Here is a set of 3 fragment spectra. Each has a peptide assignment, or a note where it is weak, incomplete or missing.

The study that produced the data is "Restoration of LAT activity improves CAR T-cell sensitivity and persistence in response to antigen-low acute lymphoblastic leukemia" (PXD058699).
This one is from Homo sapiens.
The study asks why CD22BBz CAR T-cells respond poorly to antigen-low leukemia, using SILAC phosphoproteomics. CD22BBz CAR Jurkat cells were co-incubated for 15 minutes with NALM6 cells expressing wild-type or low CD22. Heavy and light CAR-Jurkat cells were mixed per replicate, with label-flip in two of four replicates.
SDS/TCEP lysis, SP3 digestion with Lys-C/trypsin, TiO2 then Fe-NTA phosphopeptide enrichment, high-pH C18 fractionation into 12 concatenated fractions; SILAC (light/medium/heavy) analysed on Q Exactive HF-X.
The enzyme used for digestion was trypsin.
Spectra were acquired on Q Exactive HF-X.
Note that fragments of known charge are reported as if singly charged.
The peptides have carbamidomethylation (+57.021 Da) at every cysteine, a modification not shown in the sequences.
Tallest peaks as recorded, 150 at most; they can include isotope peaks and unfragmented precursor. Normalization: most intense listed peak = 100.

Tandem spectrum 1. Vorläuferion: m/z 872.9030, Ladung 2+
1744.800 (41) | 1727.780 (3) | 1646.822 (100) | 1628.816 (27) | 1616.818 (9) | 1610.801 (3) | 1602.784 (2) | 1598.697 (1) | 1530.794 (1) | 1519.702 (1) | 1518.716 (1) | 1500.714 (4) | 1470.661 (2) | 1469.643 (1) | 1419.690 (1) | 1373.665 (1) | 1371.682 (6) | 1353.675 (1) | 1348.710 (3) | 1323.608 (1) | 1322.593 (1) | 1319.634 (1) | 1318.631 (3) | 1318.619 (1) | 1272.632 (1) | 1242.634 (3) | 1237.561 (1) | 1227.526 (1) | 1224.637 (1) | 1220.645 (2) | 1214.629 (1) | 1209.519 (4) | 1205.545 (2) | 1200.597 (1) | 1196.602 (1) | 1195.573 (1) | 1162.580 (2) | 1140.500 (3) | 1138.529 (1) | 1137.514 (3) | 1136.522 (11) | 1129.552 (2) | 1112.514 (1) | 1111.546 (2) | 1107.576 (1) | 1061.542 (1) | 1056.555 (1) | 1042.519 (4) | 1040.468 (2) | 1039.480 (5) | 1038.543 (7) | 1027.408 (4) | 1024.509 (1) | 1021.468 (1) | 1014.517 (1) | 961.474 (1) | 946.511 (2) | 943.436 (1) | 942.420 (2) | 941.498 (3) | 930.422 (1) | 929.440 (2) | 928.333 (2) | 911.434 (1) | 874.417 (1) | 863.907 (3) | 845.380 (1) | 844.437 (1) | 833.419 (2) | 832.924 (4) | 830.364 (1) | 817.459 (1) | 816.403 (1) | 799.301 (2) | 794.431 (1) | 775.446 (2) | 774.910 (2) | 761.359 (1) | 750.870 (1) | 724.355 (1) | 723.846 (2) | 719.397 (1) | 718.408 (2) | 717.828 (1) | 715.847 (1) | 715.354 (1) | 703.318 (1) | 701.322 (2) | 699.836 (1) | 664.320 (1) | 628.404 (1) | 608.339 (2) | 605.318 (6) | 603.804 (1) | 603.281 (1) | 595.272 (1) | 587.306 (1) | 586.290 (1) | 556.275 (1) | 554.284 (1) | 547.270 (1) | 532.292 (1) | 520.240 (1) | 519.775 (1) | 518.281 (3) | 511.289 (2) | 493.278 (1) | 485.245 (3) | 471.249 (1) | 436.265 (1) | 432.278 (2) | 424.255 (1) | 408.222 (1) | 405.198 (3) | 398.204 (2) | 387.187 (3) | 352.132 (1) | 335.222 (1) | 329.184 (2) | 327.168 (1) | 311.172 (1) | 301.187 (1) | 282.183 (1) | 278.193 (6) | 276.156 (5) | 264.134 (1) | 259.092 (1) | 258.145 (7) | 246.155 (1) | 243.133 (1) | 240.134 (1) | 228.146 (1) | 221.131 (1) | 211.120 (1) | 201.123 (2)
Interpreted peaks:
* 276.156 = y2 +EK
* 405.198 = y3 +E
* 518.281 = y4 +L
* 605.318 = y5 +S
* 718.408 = y6 +L
* 817.459 = y7 +V
* 946.511 = y8 +E
* 1061.542 = y9 +D
* 1162.580 = y10 +T
* 228.146 = b2 +AR
* 799.301 = b7
* 928.333 = b8 +E
* 1027.408 = b9 +V
* 1140.500 = b10 +L
* 1227.526 = b11 +S
* 1469.643 = b13 +LE
* 1598.697 = b14 +E
* 258.145 = y2-H2O
* 387.187 = y3-H2O
* 587.306 = y5-H2O
* 1318.631 = y12-H3PO4
* 1419.690 = y13-H3PO4
* 211.120 = b2-NH3
* 485.245 = b5-H3PO4
* 586.290 = b6-H3PO4
* 701.322 = b7-H3PO4
* 830.364 = b8-H3PO4
* 929.440 = b9-H3PO4
* 1042.519 = b10-H3PO4
* 1129.552 = b11-H3PO4
* 1209.519 = b11-H2O
* 1242.634 = b12-H3PO4
* 1322.593 = b12-H2O
* 1323.608 = b12-NH3
* 1371.682 = b13-H3PO4
* 1500.714 = b14-H3PO4
* 750.870 = b14-H3PO4++
* 863.907 = precursor-H2O++
* 1744.800 = precursor
* 1319.634 = y12-H3PO4 isotope
Suggested sequence: ARTSS[+79.9663]TDEVLSLEEK (toss-up); alternatively ARTS[+79.9663]STDEVLSLEEK (long shot); alternatively ART[+79.9663]SSTDEVLSLEEK (long shot)
From protein: Isoform E47 of Transcription factor E2-alpha (TCF3, P15923-2)
Measured neutral mass: 1743.791 Da

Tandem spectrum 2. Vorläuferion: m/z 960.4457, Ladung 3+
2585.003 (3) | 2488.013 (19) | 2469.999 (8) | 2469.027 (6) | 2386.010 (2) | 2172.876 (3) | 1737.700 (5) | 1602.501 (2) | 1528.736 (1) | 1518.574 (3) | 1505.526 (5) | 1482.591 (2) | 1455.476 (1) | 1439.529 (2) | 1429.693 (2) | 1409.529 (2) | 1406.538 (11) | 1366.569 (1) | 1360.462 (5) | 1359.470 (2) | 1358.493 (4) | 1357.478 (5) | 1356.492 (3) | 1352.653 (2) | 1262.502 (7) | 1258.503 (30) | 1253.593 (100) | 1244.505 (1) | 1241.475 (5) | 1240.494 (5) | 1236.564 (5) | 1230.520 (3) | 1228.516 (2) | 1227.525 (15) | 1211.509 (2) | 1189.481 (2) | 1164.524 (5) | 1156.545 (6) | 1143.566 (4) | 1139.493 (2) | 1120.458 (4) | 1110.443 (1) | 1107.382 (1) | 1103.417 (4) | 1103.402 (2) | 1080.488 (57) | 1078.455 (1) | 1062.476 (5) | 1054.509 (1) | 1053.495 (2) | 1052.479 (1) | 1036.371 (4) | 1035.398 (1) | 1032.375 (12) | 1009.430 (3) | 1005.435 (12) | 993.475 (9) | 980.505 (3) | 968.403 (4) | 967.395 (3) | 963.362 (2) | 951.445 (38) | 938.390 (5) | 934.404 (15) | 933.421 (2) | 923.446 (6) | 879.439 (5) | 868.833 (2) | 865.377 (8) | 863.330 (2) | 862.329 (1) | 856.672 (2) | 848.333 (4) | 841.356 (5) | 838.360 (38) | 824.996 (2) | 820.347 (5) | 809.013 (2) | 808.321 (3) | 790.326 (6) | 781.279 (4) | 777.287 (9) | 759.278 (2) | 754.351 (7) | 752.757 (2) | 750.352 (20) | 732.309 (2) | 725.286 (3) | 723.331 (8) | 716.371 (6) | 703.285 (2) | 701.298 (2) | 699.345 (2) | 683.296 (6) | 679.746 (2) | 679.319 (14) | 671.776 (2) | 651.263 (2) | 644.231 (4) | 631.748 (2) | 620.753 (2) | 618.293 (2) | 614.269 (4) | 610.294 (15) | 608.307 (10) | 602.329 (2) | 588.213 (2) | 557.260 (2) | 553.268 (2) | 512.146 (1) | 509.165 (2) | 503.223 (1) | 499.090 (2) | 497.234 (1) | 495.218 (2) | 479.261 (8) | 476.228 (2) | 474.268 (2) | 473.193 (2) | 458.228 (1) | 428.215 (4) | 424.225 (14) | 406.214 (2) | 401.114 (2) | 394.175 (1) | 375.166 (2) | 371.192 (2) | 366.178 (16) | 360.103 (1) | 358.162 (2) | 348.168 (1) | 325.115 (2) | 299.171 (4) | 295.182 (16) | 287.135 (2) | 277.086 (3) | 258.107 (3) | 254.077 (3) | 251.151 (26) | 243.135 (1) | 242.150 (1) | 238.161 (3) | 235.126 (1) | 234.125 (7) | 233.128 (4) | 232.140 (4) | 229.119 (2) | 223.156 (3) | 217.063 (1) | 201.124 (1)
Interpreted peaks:
* 232.140 = y2 +GR
* 474.268 = y4 +LE
* 602.329 = y5 +Q
* 716.371 = y6 +N
* 879.439 = y7 +Y
* 993.475 = y8 +N
* 497.234 = y8++
* 1156.545 = y9 +Y
* 1253.593 = y10 +P
* 1352.653 = y11 +V
* 699.345 = y6-NH3
* 1236.564 = y10-NH3
* 618.293 = y10-H2O++
* 258.107 = b3-H2O
* 371.192 = b4-H2O
* 458.228 = b5-H2O
* 980.505 = b11-H3PO4
* 1143.566 = b12-H3PO4
* 1429.693 = b15-H3PO4
Suggested sequence: TSSISGPLS[+79.9663]PAYTGQVPYNYNQLEGR (long shot); alternatively TSSIS[+79.9663]GPLSPAYTGQVPYNYNQLEGR (long shot); alternatively T[+79.9663]SSISGPLSPAYTGQVPYNYNQLEGR (long shot); alternatively TSS[+79.9663]ISGPLSPAYTGQVPYNYNQLEGR (long shot)
Measured neutral mass: 2878.315 Da

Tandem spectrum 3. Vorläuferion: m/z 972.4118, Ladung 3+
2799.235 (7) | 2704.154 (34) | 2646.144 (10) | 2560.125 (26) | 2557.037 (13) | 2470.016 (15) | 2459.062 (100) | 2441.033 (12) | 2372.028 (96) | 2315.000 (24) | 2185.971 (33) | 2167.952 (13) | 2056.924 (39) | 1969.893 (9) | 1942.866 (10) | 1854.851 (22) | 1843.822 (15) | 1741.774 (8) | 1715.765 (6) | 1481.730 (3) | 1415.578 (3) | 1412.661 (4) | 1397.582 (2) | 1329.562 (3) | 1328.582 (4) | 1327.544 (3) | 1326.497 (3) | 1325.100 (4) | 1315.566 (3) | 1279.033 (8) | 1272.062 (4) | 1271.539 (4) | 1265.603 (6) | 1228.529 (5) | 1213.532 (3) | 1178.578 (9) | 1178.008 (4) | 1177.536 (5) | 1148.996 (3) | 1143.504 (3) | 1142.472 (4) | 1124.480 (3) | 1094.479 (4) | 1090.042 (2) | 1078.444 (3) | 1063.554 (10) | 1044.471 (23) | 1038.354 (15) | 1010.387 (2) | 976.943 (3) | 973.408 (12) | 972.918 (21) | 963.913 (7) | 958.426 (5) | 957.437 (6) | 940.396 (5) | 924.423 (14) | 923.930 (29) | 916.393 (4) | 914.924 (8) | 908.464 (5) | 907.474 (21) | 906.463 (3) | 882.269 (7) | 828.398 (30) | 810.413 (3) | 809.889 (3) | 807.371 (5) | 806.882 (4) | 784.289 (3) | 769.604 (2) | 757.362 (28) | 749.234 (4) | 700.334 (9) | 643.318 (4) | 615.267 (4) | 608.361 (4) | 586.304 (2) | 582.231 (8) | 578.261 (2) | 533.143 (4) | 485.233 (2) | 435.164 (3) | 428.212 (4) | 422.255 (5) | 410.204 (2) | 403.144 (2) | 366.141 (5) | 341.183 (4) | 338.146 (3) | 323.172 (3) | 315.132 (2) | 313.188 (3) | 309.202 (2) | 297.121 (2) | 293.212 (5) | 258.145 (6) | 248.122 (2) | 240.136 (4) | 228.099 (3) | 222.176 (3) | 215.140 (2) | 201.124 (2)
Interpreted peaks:
* 586.304 = y5
* 643.318 = y6 +G
* 700.334 = y7 +G
* 757.362 = y8 +G
* 828.398 = y9 +A
* 957.437 = y10 +E
* 1044.471 = y11 +S
* 1326.497 = y13 +S[+79.9663]D
* 1142.472 = y21++
* 2470.016 = y23 +GE
* 2557.037 = y24 +S
* 1279.033 = y24++
* 1329.562 = y25++ +T
* 258.145 = b3 +LGS
* 1228.529 = y13-H3PO4
* 1741.774 = y17-H3PO4
* 1854.851 = y18-H3PO4
* 1969.893 = y19-H3PO4
* 2056.924 = y20-H3PO4
* 2185.971 = y21-H3PO4
* 2315.000 = y22-H3PO4
* 2372.028 = y23-H3PO4
* 2459.062 = y24-H3PO4
* 2560.125 = y25-H3PO4
* 2704.154 = y27-H3PO4
* 240.136 = b3-H2O
* 341.183 = b4-H2O
* 428.212 = b5-H2O
* 485.233 = b6-H2O
* 297.121 = int QGE-H2O
* 315.132 = int QGE
* 403.144 = int SGEE
Suggested sequence: LGSTSGEESDLEREVS[+79.9663]DSEAGGGPQGER (near certain)
PTMs: phosphorylation on S16
Precursor error: +1.2 ppm
Explained intensity: 58%
Cleavages seen: 12 of 27
From protein: HIRA-interacting protein 3 (HIRIP3, Q9BW71)
Measured neutral mass: 2914.214 Da
Stretches of unproven order: L1-S3, G6-E7, E8-V15, S16-D17, P24-R28